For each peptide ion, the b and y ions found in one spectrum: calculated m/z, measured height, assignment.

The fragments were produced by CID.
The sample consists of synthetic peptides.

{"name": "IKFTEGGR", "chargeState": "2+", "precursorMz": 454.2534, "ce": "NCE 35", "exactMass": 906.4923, "peak_list": [[175.119, 4, "y1"], [209.606, 1, "y4++"], [232.140, 2, "y2"], [242.186, 184, "b2"], [260.130, 1, "y5++"], [289.162, 58, "y3"], [333.664, 2, "y6++"], [367.198, 1, "b7++"], [389.255, 88, "b3"], [397.711, 195, "y7++"], [418.204, 35, "y4"], [490.302, 8, "b4"], [519.252, 166, "y5"], [619.345, 28, "b5"], [666.321, 1000, "y6"], [676.366, 2, "b6"], [733.388, 2, "b7"], [794.416, 11, "y7"]]}

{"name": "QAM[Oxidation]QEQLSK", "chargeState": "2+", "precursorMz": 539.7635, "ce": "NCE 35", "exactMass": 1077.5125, "peak_list": [[200.103, 107, "b2"], [234.145, 931, "y2"], [238.147, 177, "y4++"], [347.138, 964, "b3"], [347.229, 964, "y3"], [440.216, 827, "y7++"], [475.197, 979, "b4"], [475.287, 979, "y4"], [475.734, 979, "y8++"], [604.240, 892, "b5"], [604.330, 892, "y5"], [732.298, 1000, "b6"], [732.389, 1000, "y6"], [845.382, 172, "b7"], [879.424, 356, "y7"], [932.414, 177, "b8"], [950.461, 89, "y8"]]}

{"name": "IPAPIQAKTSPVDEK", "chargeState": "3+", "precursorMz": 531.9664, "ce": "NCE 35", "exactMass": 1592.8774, "peak_list": [[211.144, 55, "b2"], [276.155, 167, "y2"], [282.181, 33, "b3"], [294.155, 9, "y5++"], [337.671, 1, "y6++"], [379.234, 12, "b4"], [388.195, 10, "y7++"], [391.182, 4, "y3"], [410.258, 8, "b8++"], [452.243, 10, "y8++"], [460.782, 5, "b9++"], [487.761, 2, "y9++"], [490.251, 6, "y4"], [492.318, 7, "b5"], [504.298, 21, "b10++"], [551.791, 10, "y10++"], [552.824, 4, "b11++"], [587.304, 39, "y5"], [602.358, 7, "b12++"], [608.333, 23, "y11++"], [620.377, 19, "b6"], [656.859, 492, "y12++"], [659.872, 352, "b13++"], [674.336, 31, "y6"], [691.414, 34, "b7"], [692.378, 691, "y13++"], [724.393, 18, "b14++"], [740.904, 1000, "y14++"], [775.383, 57, "y7"], [819.509, 16, "b8"], [903.478, 8, "y8"], [920.556, 1, "b9"], [974.515, 7, "y9"], [1007.588, 4, "b10"], [1102.574, 2, "y10"]]}

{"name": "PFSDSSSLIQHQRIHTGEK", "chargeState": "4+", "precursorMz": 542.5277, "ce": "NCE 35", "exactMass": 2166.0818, "peak_list": [[167.092, 8, "y3++"], [191.099, 4, "y5+++"], [228.794, 42, "y6+++"], [245.128, 225, "b2"], [276.155, 11, "y2"], [280.828, 3, "y7+++"], [286.145, 12, "y5++"], [332.160, 80, "b3"], [333.177, 19, "y3"], [369.200, 33, "y9+++"], [411.886, 57, "y10+++"], [434.225, 71, "y4"], [447.187, 128, "b4"], [449.581, 186, "y11+++"], [484.767, 286, "y8++"], [487.276, 143, "y12+++"], [495.248, 47, "b13+++"], [516.286, 312, "y13+++"], [534.219, 303, "b5"], [545.297, 12, "y14+++"], [553.297, 351, "y9++"], [571.283, 41, "y5"], [574.308, 269, "y15+++"], [578.629, 47, "b15+++"], [600.288, 105, "b11++"], [612.650, 150, "y16+++"], [617.326, 714, "y10++"], [621.251, 30, "b6"], [631.318, 26, "b17+++"], [673.868, 1000, "y11++"], [674.333, 1000, "b18+++"], [690.684, 497, "y18+++"], [708.284, 95, "b7"], [730.410, 331, "y12++"], [773.926, 307, "y13++"], [817.442, 135, "y14++"], [821.368, 113, "b8"], [840.469, 17, "y7"], [860.958, 210, "y15++"], [867.440, 14, "b15++"], [934.452, 13, "b9"], [946.474, 3, "b17++"], [961.988, 70, "y17++"], [968.527, 10, "y8"], [1062.510, 13, "b10"], [1105.586, 2, "y9"], [1233.645, 2, "y10"], [1327.628, 1, "b12"]]}

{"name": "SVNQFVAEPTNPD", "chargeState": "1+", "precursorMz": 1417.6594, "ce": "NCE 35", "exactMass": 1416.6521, "peak_list": [[429.209, 5, "b4"], [543.241, 355, "y5"], [576.278, 8, "b5"], [672.284, 189, "y6"], [675.346, 35, "b6"], [743.321, 143, "y7"], [746.383, 34, "b7"], [842.389, 75, "y8"], [875.426, 463, "b8"], [972.479, 61, "b9"], [989.457, 52, "y9"], [1073.526, 129, "b10"], [1117.516, 30, "y10"], [1187.569, 1000, "b11"], [1231.559, 85, "y11"], [1284.622, 66, "b12"]]}

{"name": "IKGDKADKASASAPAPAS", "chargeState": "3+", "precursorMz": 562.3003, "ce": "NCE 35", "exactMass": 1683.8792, "peak_list": [[177.087, 2, "y2"], [242.186, 9, "b2"], [274.140, 190, "y3"], [299.208, 1, "b3"], [345.177, 4, "y4"], [364.701, 3, "b7++"], [414.235, 5, "b4"], [428.748, 12, "b8++"], [442.230, 25, "y5"], [464.267, 9, "b9++"], [507.783, 11, "b10++"], [513.267, 6, "y6"], [536.767, 1, "y12++"], [542.330, 2, "b5"], [543.301, 23, "b11++"], [572.286, 1, "y13++"], [586.817, 31, "b12++"], [600.299, 3, "y7"], [613.367, 15, "b6"], [622.336, 151, "b13++"], [636.333, 2, "y14++"], [670.862, 32, "b14++"], [671.336, 32, "y8"], [693.847, 1, "y15++"], [706.381, 1000, "b15++"], [722.357, 58, "y16++"], [728.394, 9, "b7"], [754.907, 17, "b16++"], [786.405, 3, "y17++"], [790.426, 457, "b17++"], [829.405, 1, "y10"], [856.489, 1, "b8"], [1172.627, 2, "b12"]]}

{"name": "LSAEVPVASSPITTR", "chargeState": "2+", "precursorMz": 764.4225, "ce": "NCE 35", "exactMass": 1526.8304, "peak_list": [[272.160, 5, "b3"], [276.167, 4, "y2"], [377.214, 12, "y3"], [381.211, 5, "y7++"], [401.203, 45, "b4"], [416.730, 1, "y8++"], [466.264, 1, "y9++"], [490.298, 2, "y4"], [500.271, 289, "b5"], [514.790, 63, "y10++"], [564.325, 27, "y11++"], [587.351, 66, "y5"], [597.324, 14, "b6"], [674.383, 84, "y6"], [696.393, 37, "b7"], [761.415, 1, "y7"], [767.430, 3, "b8"], [832.452, 86, "y8"], [854.462, 40, "b9"], [931.521, 23, "y9"], [941.494, 24, "b10"], [1028.573, 1000, "y10"], [1127.642, 55, "y11"], [1151.631, 9, "b12"], [1252.678, 4, "b13"], [1256.684, 9, "y12"], [1327.722, 3, "y13"], [1353.726, 4, "b14"], [1414.754, 1, "y14"]]}

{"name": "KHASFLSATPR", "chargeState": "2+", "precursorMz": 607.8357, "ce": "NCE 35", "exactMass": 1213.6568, "peak_list": [[175.119, 2, "y1"], [266.148, 15, "y5++"], [266.161, 15, "b2"], [272.172, 17, "y2"], [337.198, 18, "b3"], [342.695, 1, "b6++"], [373.219, 13, "y3"], [396.224, 3, "y7++"], [424.230, 7, "b4"], [444.257, 16, "y4"], [475.259, 1, "y9++"], [520.780, 5, "b10++"], [531.289, 43, "y5"], [543.788, 1000, "y10++"], [571.299, 21, "b5"], [644.373, 35, "y6"], [684.383, 19, "b6"], [771.415, 6, "b7"], [791.441, 30, "y7"], [842.452, 11, "b8"], [878.473, 138, "y8"], [943.500, 22, "b9"], [949.510, 168, "y9"], [1040.552, 14, "b10"], [1086.569, 33, "y10"]]}

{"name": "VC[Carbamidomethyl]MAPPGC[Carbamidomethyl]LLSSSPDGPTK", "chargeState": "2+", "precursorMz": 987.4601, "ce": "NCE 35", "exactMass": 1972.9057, "peak_list": [[345.213, 2, "y3"], [391.147, 35, "b3"], [402.235, 39, "y4"], [438.209, 1, "y9++"], [462.184, 60, "b4"], [494.751, 1, "y10++"], [517.262, 1, "y5"], [551.293, 1, "y11++"], [559.237, 7, "b5"], [614.314, 43, "y6"], [631.308, 1, "y12++"], [656.289, 4, "b6"], [659.819, 1, "y13++"], [701.346, 31, "y7"], [708.345, 7, "y14++"], [713.311, 7, "b7"], [756.872, 1000, "y15++"], [788.378, 26, "y8"], [792.390, 40, "y16++"], [857.911, 30, "y17++"], [873.342, 17, "b8"], [875.411, 66, "y9"], [937.926, 12, "y18++"], [1099.510, 49, "b10"], [1101.579, 29, "y11"], [1186.542, 15, "b11"], [1261.609, 12, "y12"], [1273.574, 18, "b12"], [1318.631, 16, "y13"], [1360.606, 24, "b13"], [1415.683, 48, "y14"], [1457.659, 1, "b14"], [1512.736, 340, "y15"], [1572.686, 17, "b15"], [1583.773, 25, "y16"], [1629.707, 2, "b16"], [1714.814, 11, "y17"], [1827.807, 3, "b18"]]}

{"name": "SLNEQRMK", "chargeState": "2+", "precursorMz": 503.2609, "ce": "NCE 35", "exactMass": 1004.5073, "peak_list": [[147.113, 23, "y1"], [201.123, 139, "b2"], [278.153, 72, "y2"], [315.166, 54, "b3"], [346.181, 52, "y5++"], [364.688, 35, "b6++"], [403.203, 1000, "y6++"], [430.208, 91, "b7++"], [434.254, 205, "y3"], [444.209, 112, "b4"], [459.745, 216, "y7++"], [562.313, 484, "y4"], [572.267, 57, "b5"], [691.356, 300, "y5"], [728.369, 248, "b6"], [805.398, 692, "y6"], [859.409, 291, "b7"]]}

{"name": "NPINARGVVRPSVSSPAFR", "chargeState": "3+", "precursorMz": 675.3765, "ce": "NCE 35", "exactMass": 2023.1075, "peak_list": [[197.116, 2, "y3++"], [212.103, 22, "b2"], [289.158, 16, "y5++"], [322.187, 6, "y2"], [325.187, 86, "b3"], [332.674, 18, "y6++"], [362.198, 36, "b7++"], [382.208, 15, "y7++"], [393.224, 7, "y3"], [411.733, 7, "b8++"], [425.725, 12, "y8++"], [439.230, 14, "b4"], [461.267, 33, "b9++"], [474.251, 89, "y9++"], [490.277, 98, "y4"], [510.267, 86, "b5"], [539.317, 657, "b10++"], [552.301, 92, "y10++"], [577.309, 110, "y5"], [601.836, 188, "y11++"], [631.360, 353, "b12++"], [651.370, 130, "y12++"], [664.341, 774, "y6"], [666.368, 1000, "b6"], [679.881, 77, "y13++"], [723.390, 52, "b7"], [724.410, 68, "b14++"], [763.410, 116, "y7"], [767.926, 249, "b15++"], [793.450, 68, "y15++"], [816.452, 31, "b16++"], [822.458, 69, "b8"], [850.442, 197, "y8"], [850.471, 197, "y16++"], [851.971, 749, "b17++"], [907.013, 83, "y17++"], [921.526, 108, "b9"], [925.505, 542, "b18++"], [947.495, 720, "y9"], [1077.628, 18, "b10"], [1103.596, 8, "y10"], [1174.680, 6, "b11"], [1202.664, 6, "y11"]]}

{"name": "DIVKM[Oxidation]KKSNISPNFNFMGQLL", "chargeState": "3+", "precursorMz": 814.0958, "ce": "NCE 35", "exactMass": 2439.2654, "peak_list": [[229.118, 7, "b2"], [245.186, 42, "y2"], [302.162, 3, "b5++"], [328.187, 19, "b3"], [366.210, 4, "b6++"], [373.245, 10, "y3"], [430.257, 32, "b7++"], [430.266, 32, "y4"], [456.282, 14, "b4"], [530.795, 21, "b9++"], [561.307, 28, "y5"], [587.337, 160, "b10++"], [603.317, 20, "b5"], [630.853, 127, "b11++"], [679.379, 38, "b12++"], [708.375, 43, "y6"], [731.412, 89, "b6"], [736.401, 61, "b13++"], [822.418, 12, "y7"], [855.438, 15, "y15++"], [859.507, 31, "b7"], [866.956, 152, "b15++"], [919.485, 35, "y16++"], [940.490, 275, "b16++"], [946.539, 14, "b8"], [969.486, 34, "y8"], [993.003, 52, "y17++"], [1006.011, 460, "b17++"], [1057.050, 34, "y18++"], [1060.582, 12, "b9"], [1083.529, 36, "y9"], [1098.551, 1000, "b19++"], [1106.584, 82, "y19++"], [1155.093, 56, "b20++"], [1173.666, 23, "b10"], [1180.582, 56, "y10"], [1260.698, 16, "b11"], [1267.614, 32, "y11"], [1357.751, 1, "b12"], [1380.698, 2, "y12"], [1471.794, 1, "b13"], [1581.773, 1, "y14"]]}

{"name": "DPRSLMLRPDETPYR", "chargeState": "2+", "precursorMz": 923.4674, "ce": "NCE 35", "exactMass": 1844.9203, "peak_list": [[338.182, 1, "y2"], [369.188, 1, "b3"], [407.218, 1, "b7++"], [435.235, 1, "y3"], [439.206, 1, "y7++"], [456.220, 1, "b4"], [485.269, 1, "b8++"], [517.257, 1, "y8++"], [533.795, 1, "b9++"], [536.283, 14, "y4"], [569.304, 1, "b5"], [573.799, 1, "y9++"], [591.308, 2, "b10++"], [639.319, 1, "y10++"], [655.830, 4, "b11++"], [665.325, 39, "y5"], [700.345, 1, "b6"], [706.354, 1, "b12++"], [739.377, 2, "y12++"], [754.880, 1, "b13++"], [780.352, 4, "y6"], [813.429, 1, "b7"], [817.428, 13, "y13++"], [836.412, 21, "b14++"], [865.954, 1000, "y14++"], [877.405, 6, "y7"], [969.530, 4, "b8"], [1033.506, 1, "y8"], [1066.583, 23, "b9"], [1146.590, 1, "y9"], [1181.609, 21, "b10"], [1277.631, 1, "y10"], [1310.652, 4, "b11"], [1411.700, 1, "b12"], [1671.816, 1, "b14"]]}

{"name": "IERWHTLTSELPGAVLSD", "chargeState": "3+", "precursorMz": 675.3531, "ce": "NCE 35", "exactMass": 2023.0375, "peak_list": [[221.077, 73, "y2"], [243.134, 5, "b2"], [293.161, 1, "b4++"], [334.161, 53, "y3"], [399.235, 12, "b3"], [412.214, 8, "b6++"], [433.229, 34, "y4"], [468.756, 23, "b7++"], [504.266, 16, "y5"], [519.280, 18, "b8++"], [561.288, 28, "y6"], [562.796, 24, "b9++"], [585.314, 14, "b4"], [627.317, 100, "b10++"], [658.341, 191, "y7"], [683.859, 89, "b11++"], [720.372, 2, "y14++"], [722.373, 6, "b5"], [732.386, 16, "b12++"], [760.896, 26, "b13++"], [771.425, 16, "y8"], [796.415, 272, "b14++"], [813.412, 52, "y15++"], [823.421, 9, "b6"], [845.949, 1000, "b15++"], [891.463, 18, "y16++"], [900.467, 19, "y9"], [902.491, 936, "b16++"], [936.505, 11, "b7"], [946.007, 80, "b17++"], [987.499, 3, "y10"], [1037.553, 8, "b8"], [1088.547, 12, "y11"], [1124.585, 2, "b9"], [1201.631, 1, "y12"], [1253.627, 2, "b10"], [1366.711, 7, "b11"]]}